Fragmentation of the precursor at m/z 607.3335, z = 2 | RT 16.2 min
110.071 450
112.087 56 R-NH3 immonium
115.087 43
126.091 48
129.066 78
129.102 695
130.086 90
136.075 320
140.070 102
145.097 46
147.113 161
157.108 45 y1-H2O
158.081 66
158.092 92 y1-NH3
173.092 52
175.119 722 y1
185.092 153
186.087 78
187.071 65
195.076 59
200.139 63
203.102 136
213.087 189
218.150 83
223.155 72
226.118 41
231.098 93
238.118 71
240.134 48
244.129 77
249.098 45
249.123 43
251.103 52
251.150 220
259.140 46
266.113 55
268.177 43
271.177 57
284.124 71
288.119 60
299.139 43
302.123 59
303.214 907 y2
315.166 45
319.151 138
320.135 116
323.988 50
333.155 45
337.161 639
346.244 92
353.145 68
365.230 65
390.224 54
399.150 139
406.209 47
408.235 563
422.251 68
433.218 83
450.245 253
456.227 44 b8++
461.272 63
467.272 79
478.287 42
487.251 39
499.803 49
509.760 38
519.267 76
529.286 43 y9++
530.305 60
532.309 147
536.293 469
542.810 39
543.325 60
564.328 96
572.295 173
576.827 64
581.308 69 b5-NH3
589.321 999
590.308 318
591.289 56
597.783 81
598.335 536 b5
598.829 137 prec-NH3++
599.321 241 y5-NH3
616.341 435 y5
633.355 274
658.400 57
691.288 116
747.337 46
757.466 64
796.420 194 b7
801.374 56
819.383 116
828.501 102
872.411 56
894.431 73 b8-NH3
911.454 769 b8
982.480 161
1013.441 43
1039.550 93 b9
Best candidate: RVQVDPTDKR
P(correct): 95%
Theoretical neutral mass: 1212.6575 Da
Bonds covered: 5 of 9
Source protein: Oleosin S2-2 (S2, C3S7F1)
Observed mass: 1212.652 Da
Order not shown by the fragments: V2-D5, P6-T7

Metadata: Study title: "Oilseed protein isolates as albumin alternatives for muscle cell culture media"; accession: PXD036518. The study tests bulk oilseed protein isolates from rapeseed, cottonseed and soybean as cheap replacements for recombinant albumin in serum-free media for bovine muscle stem cells. The isolates were characterized by shotgun proteomics to relate their protein composition to their function in culture. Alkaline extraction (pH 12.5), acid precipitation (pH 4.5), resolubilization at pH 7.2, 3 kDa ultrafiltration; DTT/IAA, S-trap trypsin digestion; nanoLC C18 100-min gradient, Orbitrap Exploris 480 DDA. Protease for the digest: trypsin. Spectra were recorded on Orbitrap Exploris 480 using HCD fragmentation.